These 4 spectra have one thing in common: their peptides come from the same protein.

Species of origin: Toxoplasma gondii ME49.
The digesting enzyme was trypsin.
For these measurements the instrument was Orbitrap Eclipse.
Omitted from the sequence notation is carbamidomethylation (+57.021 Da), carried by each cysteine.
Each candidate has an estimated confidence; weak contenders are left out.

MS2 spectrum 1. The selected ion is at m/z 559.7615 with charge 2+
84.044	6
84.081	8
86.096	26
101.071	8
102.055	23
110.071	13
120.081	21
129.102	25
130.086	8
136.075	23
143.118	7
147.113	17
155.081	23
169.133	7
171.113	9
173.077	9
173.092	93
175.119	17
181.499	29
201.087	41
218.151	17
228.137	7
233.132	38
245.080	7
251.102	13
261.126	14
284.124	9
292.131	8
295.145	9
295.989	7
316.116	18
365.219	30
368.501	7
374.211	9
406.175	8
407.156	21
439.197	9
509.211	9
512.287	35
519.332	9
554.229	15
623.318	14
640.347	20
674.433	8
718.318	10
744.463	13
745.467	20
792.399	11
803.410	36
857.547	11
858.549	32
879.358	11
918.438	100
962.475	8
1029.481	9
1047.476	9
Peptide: AEDYQFFAK
Assignment confidence: firm
Alternatives: none
Marked peaks:
84.044	6	immonium E-H2O
84.081	8	immonium K-NH3
86.096	26	unknown
101.071	8	immonium Q
102.055	23	immonium E
110.071	13	unknown
120.081	21	immonium F
129.102	25	y1-H2O
130.086	8	y1-NH3
136.075	23	immonium Y
143.118	7	unknown
147.113	17	y1
155.081	23	unknown
169.133	7	unknown
171.113	9	unknown
173.077	9	unknown
173.092	93	a2
175.119	17	unknown
181.499	29	unknown
201.087	41	b2
218.151	17	y2
228.137	7	unknown
233.132	38	unknown
245.080	7	internal ED
251.102	13	unknown
261.126	14	unknown
284.124	9	unknown
292.131	8	internal YQ
295.145	9	internal FF
295.989	7	unknown
316.116	18	b3
365.219	30	y3
368.501	7	unknown
374.211	9	unknown
406.175	8	unknown
407.156	21	internal DYQ
439.197	9	internal YQF
509.211	9	unknown
512.287	35	y4
519.332	9	unknown
554.229	15	internal DYQF
623.318	14	y5-NH3
640.347	20	y5
674.433	8	unknown
718.318	10	unknown
744.463	13	unknown
745.467	20	unknown
792.399	11	unknown
803.410	36	y6
857.547	11	unknown
858.549	32	unknown
879.358	11	unknown
918.438	100	y7
962.475	8	unknown
1029.481	9	unknown
1047.476	9	y8

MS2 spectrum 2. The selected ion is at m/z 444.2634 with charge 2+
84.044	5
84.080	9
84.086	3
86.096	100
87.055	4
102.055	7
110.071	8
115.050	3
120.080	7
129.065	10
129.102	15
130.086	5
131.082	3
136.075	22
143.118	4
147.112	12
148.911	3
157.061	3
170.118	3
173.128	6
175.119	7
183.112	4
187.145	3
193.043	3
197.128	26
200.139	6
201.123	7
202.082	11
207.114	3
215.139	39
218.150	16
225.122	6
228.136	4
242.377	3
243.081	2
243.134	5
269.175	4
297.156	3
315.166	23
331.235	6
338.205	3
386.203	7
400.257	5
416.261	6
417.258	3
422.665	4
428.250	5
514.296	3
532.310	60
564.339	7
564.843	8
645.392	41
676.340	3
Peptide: EIISNLAK
Assignment confidence: firm
Alternatives: none
Marked peaks:
84.044	5	immonium E-H2O
84.080	9	immonium K-NH3
84.086	3	unknown
86.096	100	immonium L/I
87.055	4	immonium N
102.055	7	a1
110.071	8	unknown
115.050	3	unknown
120.080	7	unknown
129.065	10	unknown
129.102	15	y1-H2O
130.086	5	y1-NH3
131.082	3	unknown
136.075	22	unknown
143.118	4	unknown
147.112	12	y1
148.911	3	unknown
157.061	3	unknown
170.118	3	unknown
173.128	6	unknown
175.119	7	unknown
183.112	4	unknown
187.145	3	unknown
193.043	3	unknown
197.128	26	unknown
200.139	6	y2-H2O
201.123	7	y2-NH3
202.082	11	internal SN
207.114	3	unknown
215.139	39	a2
218.150	16	y2
225.122	6	b2-H2O
228.136	4	internal NL
242.377	3	unknown
243.081	2	unknown
243.134	5	b2
269.175	4	unknown
297.156	3	internal ISN-H2O
315.166	23	internal ISN
331.235	6	y3
338.205	3	b3-H2O
386.203	7	internal SNLA
400.257	5	unknown
416.261	6	unknown
417.258	3	unknown
422.665	4	unknown
428.250	5	y4-NH3
514.296	3	y5-H2O
532.310	60	y5
564.339	7	unknown
564.843	8	unknown
645.392	41	y6
676.340	3	unknown

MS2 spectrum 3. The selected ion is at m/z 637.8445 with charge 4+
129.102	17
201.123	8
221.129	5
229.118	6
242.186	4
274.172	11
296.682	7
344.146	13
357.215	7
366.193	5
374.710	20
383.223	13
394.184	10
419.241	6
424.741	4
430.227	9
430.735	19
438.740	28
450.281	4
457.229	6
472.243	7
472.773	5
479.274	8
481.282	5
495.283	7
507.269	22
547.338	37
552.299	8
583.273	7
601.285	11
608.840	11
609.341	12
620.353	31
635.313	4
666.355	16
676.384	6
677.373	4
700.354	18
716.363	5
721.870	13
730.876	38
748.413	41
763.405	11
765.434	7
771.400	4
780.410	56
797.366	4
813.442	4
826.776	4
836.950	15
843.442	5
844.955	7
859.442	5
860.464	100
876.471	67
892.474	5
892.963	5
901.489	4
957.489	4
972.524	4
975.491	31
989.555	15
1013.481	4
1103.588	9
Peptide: AGGAHIIQQIVEDLKDPSEPFRK
Assignment confidence: firm
Alternatives: none
Marked peaks:
129.102	17	y1-H2O
201.123	8	internal VE-CO
221.129	5	unknown
229.118	6	internal VE
242.186	4	internal LK
274.172	11	y4++
296.682	7	unknown
344.146	13	internal VED
357.215	7	internal DLK
366.193	5	b8-NH3++
374.710	20	b8++
383.223	13	unknown
394.184	10	b5
419.241	6	unknown
424.741	4	unknown
430.227	9	b9-NH3++
430.735	19	y7++
438.740	28	b9++
450.281	4	y3
457.229	6	internal IVED
472.243	7	internal DLKD
472.773	5	unknown
479.274	8	a6
481.282	5	unknown
495.283	7	b10++
507.269	22	b6
547.338	37	y4
552.299	8	y9++
583.273	7	unknown
601.285	11	unknown
608.840	11	y10++
609.341	12	b12++
620.353	31	b7
635.313	4	unknown
666.355	16	y11++
676.384	6	y5
677.373	4	unknown
700.354	18	unknown
716.363	5	unknown
721.870	13	y12-H2O++
730.876	38	y12++
748.413	41	b8
763.405	11	y6
765.434	7	unknown
771.400	4	y13-H2O++
780.410	56	y13++
797.366	4	unknown
813.442	4	unknown
826.776	4	unknown
836.950	15	y14++
843.442	5	y7-NH3
844.955	7	b16++
859.442	5	b9-NH3
860.464	100	y7
876.471	67	b9
892.474	5	y15-NH3++
892.963	5	unknown
901.489	4	unknown
957.489	4	y8-H2O
972.524	4	b10-NH3
975.491	31	y8
989.555	15	b10
1013.481	4	unknown
1103.588	9	y9

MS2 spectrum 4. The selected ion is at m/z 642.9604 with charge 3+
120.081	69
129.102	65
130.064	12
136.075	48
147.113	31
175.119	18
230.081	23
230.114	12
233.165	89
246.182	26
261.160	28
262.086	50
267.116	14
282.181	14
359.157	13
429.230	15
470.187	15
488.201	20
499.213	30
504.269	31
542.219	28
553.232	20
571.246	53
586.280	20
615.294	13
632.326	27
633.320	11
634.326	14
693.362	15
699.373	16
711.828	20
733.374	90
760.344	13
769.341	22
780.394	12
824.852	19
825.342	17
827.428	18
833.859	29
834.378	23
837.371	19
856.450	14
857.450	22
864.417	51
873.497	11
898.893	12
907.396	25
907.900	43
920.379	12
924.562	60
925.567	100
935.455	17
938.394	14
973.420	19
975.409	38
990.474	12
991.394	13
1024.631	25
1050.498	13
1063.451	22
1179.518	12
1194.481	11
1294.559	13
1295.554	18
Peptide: LFEDKDEDAMTQEEVK
Assignment confidence: firm
Alternatives: none
Marked peaks:
120.081	69	immonium F
129.102	65	y1-H2O
130.064	12	unknown
136.075	48	unknown
147.113	31	y1
175.119	18	unknown
230.081	23	unknown
230.114	12	internal TQ
233.165	89	a2
246.182	26	y2
261.160	28	b2
262.086	50	unknown
267.116	14	unknown
282.181	14	unknown
359.157	13	internal DKD
429.230	15	unknown
470.187	15	unknown
488.201	20	b8-NH3++
499.213	30	unknown
504.269	31	y4
542.219	28	unknown
553.232	20	unknown
571.246	53	unknown
586.280	20	unknown
615.294	13	y5-NH3
632.326	27	y5
633.320	11	b5
634.326	14	unknown
693.362	15	unknown
699.373	16	unknown
711.828	20	y12++
733.374	90	y6
760.344	13	y13-H2O++
769.341	22	y13++
780.394	12	unknown
824.852	19	y14-H2O++
825.342	17	y14-NH3++
827.428	18	unknown
833.859	29	y14++
834.378	23	unknown
837.371	19	unknown
856.450	14	unknown
857.450	22	unknown
864.417	51	y7
873.497	11	unknown
898.893	12	y15-NH3++
907.396	25	y15++
907.900	43	y15++ isotope
920.379	12	unknown
924.562	60	unknown
925.567	100	unknown
935.455	17	y8
938.394	14	unknown
973.420	19	unknown
975.409	38	b8-NH3
990.474	12	unknown
991.394	13	unknown
1024.631	25	unknown
1050.498	13	y9
1063.451	22	b9
1179.518	12	y10
1194.481	11	b10
1294.559	13	y11
1295.554	18	b11

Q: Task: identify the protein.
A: U2 small nuclear ribonucleoprotein family protein, putative (TGME49_205010, S8F8W2).

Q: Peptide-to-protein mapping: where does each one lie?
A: AEDYQFFAK (550-558), LFEDKDEDAMTQEEVK (559-574), EIISNLAK (676-683), AGGAHIIQQIVEDLKDPSEPFRK (925-947).

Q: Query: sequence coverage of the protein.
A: The protein has 1386 residues and they cover 56 of them (4%).